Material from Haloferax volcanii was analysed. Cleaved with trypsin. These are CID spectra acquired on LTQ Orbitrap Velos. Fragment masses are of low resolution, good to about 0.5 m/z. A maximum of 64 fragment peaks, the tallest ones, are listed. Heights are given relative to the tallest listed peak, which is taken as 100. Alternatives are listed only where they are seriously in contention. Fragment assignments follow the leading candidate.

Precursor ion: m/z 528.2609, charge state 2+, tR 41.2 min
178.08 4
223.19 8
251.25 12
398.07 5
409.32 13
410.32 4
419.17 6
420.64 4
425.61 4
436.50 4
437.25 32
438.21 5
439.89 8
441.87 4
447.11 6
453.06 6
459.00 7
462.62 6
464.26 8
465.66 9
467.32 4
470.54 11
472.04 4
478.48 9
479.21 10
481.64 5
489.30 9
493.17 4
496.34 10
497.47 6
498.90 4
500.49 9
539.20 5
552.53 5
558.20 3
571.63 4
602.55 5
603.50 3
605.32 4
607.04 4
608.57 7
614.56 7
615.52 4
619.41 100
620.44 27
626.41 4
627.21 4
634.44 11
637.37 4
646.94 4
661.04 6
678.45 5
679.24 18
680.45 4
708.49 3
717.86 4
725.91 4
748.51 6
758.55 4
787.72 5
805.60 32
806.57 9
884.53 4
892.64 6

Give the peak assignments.
223.19 a2; 251.25 b2; 409.32 a4; 419.17 b4-H2O; 437.25 b4; 438.21 b4 isotope; 619.41 y5; 620.44 y5 isotope; 748.51 y6; 805.60 y7; 806.57 y7 isotope; 892.64 y8

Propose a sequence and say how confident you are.
YSGEPYIAR
ID confidence: 0.95

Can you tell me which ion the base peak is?
The peak at m/z 619.41 is assigned to y5, which represents the last 5 residues (PYIAR), charge 1+.